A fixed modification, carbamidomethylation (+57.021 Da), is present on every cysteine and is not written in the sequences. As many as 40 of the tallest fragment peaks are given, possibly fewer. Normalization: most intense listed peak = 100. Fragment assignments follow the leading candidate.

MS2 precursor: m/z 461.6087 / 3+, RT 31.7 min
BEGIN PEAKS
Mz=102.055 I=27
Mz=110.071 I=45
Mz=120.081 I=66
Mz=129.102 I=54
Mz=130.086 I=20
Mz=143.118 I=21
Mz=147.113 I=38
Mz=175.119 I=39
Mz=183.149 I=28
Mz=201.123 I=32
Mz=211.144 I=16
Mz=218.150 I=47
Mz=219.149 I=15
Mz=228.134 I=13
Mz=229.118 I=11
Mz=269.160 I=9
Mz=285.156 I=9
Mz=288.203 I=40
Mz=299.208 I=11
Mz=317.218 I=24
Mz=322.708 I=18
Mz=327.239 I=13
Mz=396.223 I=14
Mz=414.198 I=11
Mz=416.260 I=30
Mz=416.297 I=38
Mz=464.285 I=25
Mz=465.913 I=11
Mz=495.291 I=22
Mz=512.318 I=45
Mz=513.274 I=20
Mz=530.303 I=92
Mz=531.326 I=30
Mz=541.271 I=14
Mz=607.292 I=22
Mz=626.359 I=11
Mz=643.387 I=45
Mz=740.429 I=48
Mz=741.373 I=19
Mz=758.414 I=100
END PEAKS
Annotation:
m/z 175.119: y1+
m/z 288.203: y2+
m/z 416.260: y3+
m/z 530.303: y4+
m/z 643.387: y5+
m/z 758.414: y6+
m/z 327.239: b3+
m/z 512.318: b5+
m/z 740.429: b7+
m/z 513.274: y4-NH3+
m/z 626.359: y5-NH3+
m/z 211.144: b2-NH3+
m/z 219.149: b4-H2O++
m/z 495.291: b5-NH3+
m/z 201.123: int(ID-CO)
m/z 228.134: int(VQ)
m/z 229.118: int(ID)
m/z 285.156: int(VQG)
m/z 414.198: int(QGID)
Likeliest peptide: KVVQGIDLNQIR (0.99)
Theoretical neutral mass: 1381.8041 Da; Precursor mass error: +0.1 ppm; Intensity explained: 51%; Cleavages seen: 8 of 11; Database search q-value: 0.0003; Protein match: FGGY carbohydrate kinase domain-containing protein (FGGY, Q96C11); Position in protein: 68-79; Residues whose order the peaks leave open: K1-V3, Q4-G5

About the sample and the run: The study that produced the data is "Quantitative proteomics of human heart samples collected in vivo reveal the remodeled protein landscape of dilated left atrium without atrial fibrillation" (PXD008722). Biological source: Homo sapiens. Proteolysis was carried out with trypsin. Measured on Q Exactive (HCD).